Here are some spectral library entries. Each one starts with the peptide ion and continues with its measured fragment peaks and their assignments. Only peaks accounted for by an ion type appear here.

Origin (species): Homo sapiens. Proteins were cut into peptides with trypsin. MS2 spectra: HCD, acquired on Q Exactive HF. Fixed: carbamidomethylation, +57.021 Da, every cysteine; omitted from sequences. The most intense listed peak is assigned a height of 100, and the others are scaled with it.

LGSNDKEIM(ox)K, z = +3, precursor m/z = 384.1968
84.044	2	Imm-E-H2O
84.081	24	Imm-K-NH3
86.096	100	Imm-L/I
87.055	9	Imm-N
117.067	2	internal GS-CO
127.051	1	internal GS-H2O
129.102	19	y1-H2O
130.087	4	y1-NH3
143.118	2	a2
145.061	2	internal GS
147.114	7	y1
230.152	4	a3
294.147	2	y2
374.131	2	internal GSND
664.369	2	y5
744.351	2	b7
779.390	2	y6
Chance of being right: 0.99